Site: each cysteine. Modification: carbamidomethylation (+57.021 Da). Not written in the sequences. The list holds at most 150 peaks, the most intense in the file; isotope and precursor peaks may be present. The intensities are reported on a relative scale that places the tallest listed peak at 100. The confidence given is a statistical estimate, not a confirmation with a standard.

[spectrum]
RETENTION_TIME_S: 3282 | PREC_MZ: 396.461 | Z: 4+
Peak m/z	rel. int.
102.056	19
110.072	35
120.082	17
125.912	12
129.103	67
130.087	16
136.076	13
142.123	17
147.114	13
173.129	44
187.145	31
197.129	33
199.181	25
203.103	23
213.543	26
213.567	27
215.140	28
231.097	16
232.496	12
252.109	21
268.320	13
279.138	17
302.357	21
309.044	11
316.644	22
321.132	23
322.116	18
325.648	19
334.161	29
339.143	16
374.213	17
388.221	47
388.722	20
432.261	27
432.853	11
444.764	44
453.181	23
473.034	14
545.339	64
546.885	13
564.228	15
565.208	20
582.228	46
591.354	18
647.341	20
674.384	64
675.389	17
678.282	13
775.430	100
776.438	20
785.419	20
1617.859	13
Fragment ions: y1 +K (147.114), y3 +RE (432.261), y4 +I (545.339), y5 +E (674.384), y6 +T (775.430), y6(2+) (388.221), y7(2+) +L (444.764), b3 +SNH (339.143), b4 +N (453.181), b5 +E (582.228), y1-H2O (129.103), y1-NH3 (130.087), b3-H2O (321.132), b3-NH3 (322.116), b5-H2O (564.228), b5-NH3 (565.208), b6-NH3 (678.282), int. LT-CO (187.145), int. LT-H2O (197.129), int. TE-CO (203.103), int. LT (215.140), int. TE (231.097), int. NH (252.109), immonium E (102.056), immonium H (110.072), y6(2+) 13C (388.722), y5 13C (675.389), y6 13C (776.438)
Leading candidate: SNHNELLTEIREK (99%)
Formula: C66H111N21O24 | Calculated mass: 1581.8111 Da | Share of listed intensity explained: 66% | Backbone bonds with an ion: 9 of 12 | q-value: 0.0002 | From protein: ATP synthase subunit alpha, mitochondrial (ATP1, P07251) | Neutral mass: 1581.815 Da | Order not fixed by the main ion series: S1-H3, R11-E12

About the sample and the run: Sampled organism(s): Saccharomyces cerevisiae. Sample conditions: material: isolated mitochondria; extract: digitonin-solubilised protein complexes, blue native gel slice; fraction: gel slice 113. The protease used was trypsin. Measurements were performed with Orbitrap Exploris 480 as the instrument.